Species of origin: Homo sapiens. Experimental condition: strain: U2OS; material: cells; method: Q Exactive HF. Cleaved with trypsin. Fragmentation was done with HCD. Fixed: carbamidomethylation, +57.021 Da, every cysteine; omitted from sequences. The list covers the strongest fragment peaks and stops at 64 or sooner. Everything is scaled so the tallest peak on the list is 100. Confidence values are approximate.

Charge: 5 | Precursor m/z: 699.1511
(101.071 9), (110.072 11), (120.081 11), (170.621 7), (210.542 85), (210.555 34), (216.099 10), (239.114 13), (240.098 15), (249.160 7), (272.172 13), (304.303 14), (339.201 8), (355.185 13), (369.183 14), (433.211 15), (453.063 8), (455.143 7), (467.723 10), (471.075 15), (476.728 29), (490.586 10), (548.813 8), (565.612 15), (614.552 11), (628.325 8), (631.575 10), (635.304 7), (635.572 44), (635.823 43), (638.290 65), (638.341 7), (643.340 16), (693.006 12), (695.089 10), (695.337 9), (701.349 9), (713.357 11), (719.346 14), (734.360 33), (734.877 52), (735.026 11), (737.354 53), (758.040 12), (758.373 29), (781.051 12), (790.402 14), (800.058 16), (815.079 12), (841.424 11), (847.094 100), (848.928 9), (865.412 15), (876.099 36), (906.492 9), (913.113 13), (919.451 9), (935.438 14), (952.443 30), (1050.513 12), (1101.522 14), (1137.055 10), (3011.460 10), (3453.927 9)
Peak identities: {"272.172": "y2+", "643.340": "y5+", "790.402": "y6+", "734.877": "y13++", "1050.513": "y19++", "734.360": "y20+++", "758.040": "y21+++", "847.094": "y24+++", "876.099": "y25+++", "239.114": "b2+", "638.290": "b7+", "737.354": "b8+", "369.183": "b8++", "865.412": "b9+", "433.211": "b9++", "952.443": "b10+", "476.728": "b10++", "719.346": "b8-H2O+", "467.723": "b10-H2O++", "695.337": "prec-H2O^5", "216.099": "internal-QS", "339.201": "internal-PGLA", "101.071": "immonium Q", "110.072": "immonium H", "120.081": "immonium F", "758.373": "y21+++ M+1"}
Call: THTSGPGVQSPGLATGESTEKPPQGEVAFPHHPR with an M+1 precursor
Probability correct: 90%
Could also be: -
Modifications: none
Molecular formula: C151H232N46O50
Calculated monoisotopic mass: 3489.7025 Da
Cleavages seen: 12 of 33
Protein: Zinc finger protein 446 (ZNF446, Q9NWS9)
Order not shown by the fragments: T1-H2, T3-G7, P11-L13, G16-K21, P22-A28, P30-H32, P33-R34